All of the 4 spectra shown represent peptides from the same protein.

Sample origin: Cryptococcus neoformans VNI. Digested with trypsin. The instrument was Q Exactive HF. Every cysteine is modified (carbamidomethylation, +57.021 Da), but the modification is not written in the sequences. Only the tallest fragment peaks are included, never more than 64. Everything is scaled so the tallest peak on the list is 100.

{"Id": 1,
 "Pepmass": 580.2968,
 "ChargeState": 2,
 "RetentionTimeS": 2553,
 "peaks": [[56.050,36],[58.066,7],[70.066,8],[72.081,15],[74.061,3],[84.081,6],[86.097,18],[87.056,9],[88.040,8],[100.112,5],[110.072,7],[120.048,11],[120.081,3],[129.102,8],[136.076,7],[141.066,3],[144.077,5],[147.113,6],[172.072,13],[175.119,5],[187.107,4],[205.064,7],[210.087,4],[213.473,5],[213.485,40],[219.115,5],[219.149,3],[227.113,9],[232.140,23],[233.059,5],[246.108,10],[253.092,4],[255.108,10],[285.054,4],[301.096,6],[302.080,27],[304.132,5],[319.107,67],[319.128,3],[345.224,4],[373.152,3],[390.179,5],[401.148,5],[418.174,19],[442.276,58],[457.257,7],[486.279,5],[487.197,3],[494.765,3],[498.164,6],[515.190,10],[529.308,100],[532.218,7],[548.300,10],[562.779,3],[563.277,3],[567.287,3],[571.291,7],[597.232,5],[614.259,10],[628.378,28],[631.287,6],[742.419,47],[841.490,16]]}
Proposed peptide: NGM[+15.9949]VNVSPIGR
Assignment confidence: confident, 99%
Interpreted peaks: 529.308: y5+, 319.107: b3+, 442.276: y4+, 742.419: y7+, 628.378: y6+, 302.080: b3-NH3+, 232.140: y2+, 418.174: b4+, 86.097: immonium L/I, 841.490: y8+, 72.081: immonium V, 172.072: b2+, 515.190: b5-NH3+, 255.108: b3-CH4SO+, 548.300: prec-CH4SO++, 614.259: b6-NH3+, 87.056: a1+, 70.066: immonium P, 532.218: b5+, 205.064: int GM[+15.9949], 571.291: prec-H2O++, 631.287: b6+, 301.096: b3-H2O+, 390.179: a4+, 175.119: y1+, 144.077: a2+, 401.148: b4-NH3+, 304.132: int GM[+15.9949]V, 345.224: y3+, 187.107: int VS, 494.765: y9++, 567.287: b6-CH4SO+

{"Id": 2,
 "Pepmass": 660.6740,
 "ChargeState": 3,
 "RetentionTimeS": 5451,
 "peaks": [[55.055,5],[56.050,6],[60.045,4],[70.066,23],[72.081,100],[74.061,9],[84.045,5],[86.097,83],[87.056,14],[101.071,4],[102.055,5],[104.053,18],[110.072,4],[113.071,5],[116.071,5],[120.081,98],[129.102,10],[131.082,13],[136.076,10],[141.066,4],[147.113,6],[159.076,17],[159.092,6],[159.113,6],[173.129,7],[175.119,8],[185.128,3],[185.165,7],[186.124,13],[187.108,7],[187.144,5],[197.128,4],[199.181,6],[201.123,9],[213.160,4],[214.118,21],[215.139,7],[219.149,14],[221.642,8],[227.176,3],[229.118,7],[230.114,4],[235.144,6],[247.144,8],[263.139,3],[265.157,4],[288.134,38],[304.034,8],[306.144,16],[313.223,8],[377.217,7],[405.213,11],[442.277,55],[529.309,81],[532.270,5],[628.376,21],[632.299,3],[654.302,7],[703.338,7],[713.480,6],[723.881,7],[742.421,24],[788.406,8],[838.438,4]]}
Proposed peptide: GTFVEFRNGMVNVSPIGR
Assignment confidence: confident, 99%
Interpreted peaks: 72.081: immonium V, 120.081: immonium F, 86.097: immonium L/I, 529.309: y5+, 442.277: y4+, 288.134: b3-H2O+, 742.421: y7+, 70.066: immonium P, 628.376: y6+, 214.118: int VN, 104.053: immonium M, 159.076: b2+, 306.144: b3+, 219.149: int FV-CO, 87.056: immonium N, 131.082: a2+, 186.124: int VN-CO, 405.213: b4+, 201.123: int VE-CO, 74.061: immonium T, 221.642: y4++, 247.144: int FV, 788.406: y14++, 175.119: y1+, 723.881: y13++, 187.108: int VS, 229.118: int VE, 377.217: a4+, 159.113: int VS-CO, 102.055: immonium E, 84.045: immonium E-H2O, 265.157: y5++, 60.045: immonium S, 141.066: b2-H2O+

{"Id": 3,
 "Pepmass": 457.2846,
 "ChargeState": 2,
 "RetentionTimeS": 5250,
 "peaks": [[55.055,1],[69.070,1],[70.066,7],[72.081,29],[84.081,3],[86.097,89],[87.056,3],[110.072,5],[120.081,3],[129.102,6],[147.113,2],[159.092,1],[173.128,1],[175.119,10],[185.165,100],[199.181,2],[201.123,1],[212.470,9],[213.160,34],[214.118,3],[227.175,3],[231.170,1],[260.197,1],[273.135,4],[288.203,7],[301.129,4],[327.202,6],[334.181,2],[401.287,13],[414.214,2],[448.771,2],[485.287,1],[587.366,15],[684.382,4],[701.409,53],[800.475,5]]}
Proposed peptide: LVNWILR
Assignment confidence: confident, 99%
Interpreted peaks: 185.165: a2+, 86.097: immonium L/I, 701.409: y5+, 213.160: b2+, 72.081: immonium V, 587.366: y4+, 401.287: y3+, 175.119: y1+, 288.203: y2+, 327.202: b3+, 800.475: y6+, 684.382: y5-NH3+, 301.129: int NW, 273.135: int NW-CO, 87.056: immonium N, 214.118: int VN, 227.175: int IL, 448.771: prec-NH3++, 414.214: int NWI, 199.181: int IL-CO, 159.092: immonium W

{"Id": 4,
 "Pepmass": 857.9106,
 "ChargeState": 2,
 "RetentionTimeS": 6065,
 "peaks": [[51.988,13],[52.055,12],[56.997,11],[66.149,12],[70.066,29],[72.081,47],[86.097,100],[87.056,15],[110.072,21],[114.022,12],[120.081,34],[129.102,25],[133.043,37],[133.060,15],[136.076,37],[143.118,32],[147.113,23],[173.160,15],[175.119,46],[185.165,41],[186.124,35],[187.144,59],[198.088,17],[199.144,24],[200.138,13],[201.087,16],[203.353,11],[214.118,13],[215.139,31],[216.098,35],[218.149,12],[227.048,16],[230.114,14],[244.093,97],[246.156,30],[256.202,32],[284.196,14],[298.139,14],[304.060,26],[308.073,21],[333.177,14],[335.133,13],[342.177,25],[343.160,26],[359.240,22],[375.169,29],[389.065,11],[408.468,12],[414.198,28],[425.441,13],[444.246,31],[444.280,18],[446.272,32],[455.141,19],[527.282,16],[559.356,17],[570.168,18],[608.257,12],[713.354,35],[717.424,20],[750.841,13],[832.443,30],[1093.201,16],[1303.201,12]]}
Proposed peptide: TICM[+15.9949]FDVDGTLSLAR
Assignment confidence: confident, 99%
Interpreted peaks: 86.097: immonium L/I, 187.144: a2+, 72.081: immonium V, 175.119: y1+, 133.043: immonium C(cam), 120.081: immonium F, 446.272: y4+, 215.139: b2+, 246.156: y2+, 375.169: b3+, 359.240: y3+, 717.424: y7+, 455.141: int CM[+15.9949]F, 570.168: int CM[+15.9949]FD, 559.356: y5+, 750.841: y13++

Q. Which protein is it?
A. Phosphomannomutase (CNAG_05351, J9VWB9).

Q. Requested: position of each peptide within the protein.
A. TICMFDVDGTLSLAR (27-41), LVNWILR (120-126), GTFVEFRNGMVNVSPIGR (138-155), NGMVNVSPIGR (145-155).

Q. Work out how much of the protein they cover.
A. 40 of 271 residues covered (15%).